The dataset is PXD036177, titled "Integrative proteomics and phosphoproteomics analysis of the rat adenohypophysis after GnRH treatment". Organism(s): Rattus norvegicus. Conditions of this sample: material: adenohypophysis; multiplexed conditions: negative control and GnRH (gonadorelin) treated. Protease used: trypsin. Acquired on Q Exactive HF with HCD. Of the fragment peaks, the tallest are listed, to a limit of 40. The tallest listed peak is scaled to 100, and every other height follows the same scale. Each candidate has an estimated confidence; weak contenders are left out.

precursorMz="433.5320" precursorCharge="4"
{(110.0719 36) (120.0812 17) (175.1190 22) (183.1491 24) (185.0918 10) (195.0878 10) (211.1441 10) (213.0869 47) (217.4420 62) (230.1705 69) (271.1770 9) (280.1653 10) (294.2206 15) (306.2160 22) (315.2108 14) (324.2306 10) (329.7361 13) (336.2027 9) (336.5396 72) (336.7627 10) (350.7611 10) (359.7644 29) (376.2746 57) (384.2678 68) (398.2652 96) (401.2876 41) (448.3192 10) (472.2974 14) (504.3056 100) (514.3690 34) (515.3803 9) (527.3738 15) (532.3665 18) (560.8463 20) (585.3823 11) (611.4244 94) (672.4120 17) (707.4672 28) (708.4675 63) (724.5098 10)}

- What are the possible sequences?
  (tmt)-K(tmt)AHPDLPILIR [99%]

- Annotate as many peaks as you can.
  504.3056: b5++
398.2652: b3++
611.4244: y5
336.5396: b5+++
230.1705: tag ion
213.0869: int PD
401.2876: y3
110.0719: immonium H
514.3690: y4
183.1491: int LP-CO
175.1190: y1
306.2160: y5++
560.8463: b6++
294.2206: b1++
329.7361: b2++
185.0918: int PD-CO
211.1441: int LP
324.2306: int LPI
724.5098: y6
271.1770: y2-NH3

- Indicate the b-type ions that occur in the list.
  b1, b2, b3, b5 and b6.

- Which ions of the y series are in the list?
  y1, y3, y4, y5 and y6.

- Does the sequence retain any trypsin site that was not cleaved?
  1, on the C-terminal side of K1.